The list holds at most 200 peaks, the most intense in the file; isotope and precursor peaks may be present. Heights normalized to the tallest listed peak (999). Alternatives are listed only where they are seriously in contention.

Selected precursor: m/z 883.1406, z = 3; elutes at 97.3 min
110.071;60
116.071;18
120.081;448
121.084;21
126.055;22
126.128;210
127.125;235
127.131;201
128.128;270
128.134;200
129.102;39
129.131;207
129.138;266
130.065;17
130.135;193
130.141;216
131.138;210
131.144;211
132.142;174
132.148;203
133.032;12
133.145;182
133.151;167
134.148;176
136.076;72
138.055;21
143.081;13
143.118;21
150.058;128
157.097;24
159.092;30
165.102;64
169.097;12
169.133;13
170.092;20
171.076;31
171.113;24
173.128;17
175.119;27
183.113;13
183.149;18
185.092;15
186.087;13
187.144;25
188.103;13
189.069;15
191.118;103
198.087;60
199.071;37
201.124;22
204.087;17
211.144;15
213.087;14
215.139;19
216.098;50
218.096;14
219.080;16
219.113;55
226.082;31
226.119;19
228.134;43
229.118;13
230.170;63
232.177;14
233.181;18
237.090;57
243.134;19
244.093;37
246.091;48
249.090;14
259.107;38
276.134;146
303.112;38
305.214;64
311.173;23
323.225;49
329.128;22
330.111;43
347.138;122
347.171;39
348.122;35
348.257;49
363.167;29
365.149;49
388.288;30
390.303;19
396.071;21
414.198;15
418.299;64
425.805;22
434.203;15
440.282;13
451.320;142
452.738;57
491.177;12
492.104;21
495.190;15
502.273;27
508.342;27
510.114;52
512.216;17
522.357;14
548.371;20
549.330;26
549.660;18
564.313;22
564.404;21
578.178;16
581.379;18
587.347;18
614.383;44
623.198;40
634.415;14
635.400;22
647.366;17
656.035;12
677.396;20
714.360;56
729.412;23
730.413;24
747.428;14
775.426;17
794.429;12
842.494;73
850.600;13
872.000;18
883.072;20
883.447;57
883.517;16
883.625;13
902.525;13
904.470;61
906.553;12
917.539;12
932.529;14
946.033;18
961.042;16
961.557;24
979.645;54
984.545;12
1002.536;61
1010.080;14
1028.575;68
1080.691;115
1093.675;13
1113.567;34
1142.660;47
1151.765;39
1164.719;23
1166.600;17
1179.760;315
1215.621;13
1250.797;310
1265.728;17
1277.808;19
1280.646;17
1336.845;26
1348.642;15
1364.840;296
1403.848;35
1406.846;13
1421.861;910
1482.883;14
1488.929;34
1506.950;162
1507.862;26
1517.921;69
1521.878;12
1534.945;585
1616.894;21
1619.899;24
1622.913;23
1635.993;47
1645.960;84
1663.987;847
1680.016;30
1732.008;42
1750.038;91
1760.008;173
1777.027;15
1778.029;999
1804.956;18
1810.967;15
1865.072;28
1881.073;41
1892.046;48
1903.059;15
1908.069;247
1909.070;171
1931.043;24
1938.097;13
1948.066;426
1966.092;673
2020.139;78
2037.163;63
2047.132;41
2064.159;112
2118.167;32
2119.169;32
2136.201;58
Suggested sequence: (tmtpro)-IK(tmtpro)ETVANGLENMGVAFQSM [99%]
PTMs: a TMTpro tag on the N-terminus and a TMTpro tag on K2
Calculated monoisotopic mass: 2646.4006 Da
Share of listed intensity explained: 76%
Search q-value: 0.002
Residues the ladder does not order: M12-G13, V14-A15
Fragment annotation:
ion	m/z
imm F	120.08
imm F M+1	121.08
reporter	126.13
reporter	127.13
reporter	127.13
reporter	128.13
reporter	128.13
int(GV-CO)	129.10
reporter	129.13
reporter	129.14
reporter	130.14
reporter	130.14
reporter	131.14
reporter	131.14
reporter	132.14
reporter	132.15
reporter	133.15
reporter	133.15
reporter	134.15
int(VA-CO)	143.12
y1	150.06
int(GV)	157.10
int(VA)	171.11
int(TV-CO)	173.13
int(TV-H2O)	183.11
int(AN)	186.09
int(QS-CO)	188.10
int(MG)	189.07
int(AF-CO)	191.12
int(QS-H2O)	198.09
int(TV)	201.12
int(LE-CO)	215.14
int(QS)	216.10
int(NM-CO)	218.10
y2-H2O	219.08
int(AF)	219.11
int(EN-H2O)	226.08
int(GVA)	228.13
y2	237.09
int(LE)	243.13
int(EN)	244.09
int(NM)	246.09
int(FQ)	276.13
int(NMG)	303.11
tag ion	305.21
y3-H2O	347.14
int(AFQ)	347.17
y3-NH3	348.12
int(FQS)	363.17
y3	365.15
a1	390.30
int(NGLE)	414.20
b1	418.30
b2 2+	425.81
int(AFQS)	434.20
y4-NH3	495.19
y4	512.22
b5-H2O 2+	581.38
b2	850.60
b12-H2O 2+	946.03
b3	979.65
b4	1080.69
a5	1151.77
b5	1179.76
b6	1250.80
a7	1336.85
b7	1364.84
b8-H2O	1403.85
b8	1421.86
a9	1506.95
b9-NH3	1517.92
b9	1534.95
a10	1635.99
b10	1663.99
a11	1750.04
b11-H2O	1760.01
b11	1778.03
b12-NH3	1892.05
a13	1938.10
b13-H2O	1948.07
b13	1966.09
b15	2136.20

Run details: The sample was obtained from Rattus norvegicus. The sample was digested using trypsin. MS used: Q Exactive HF.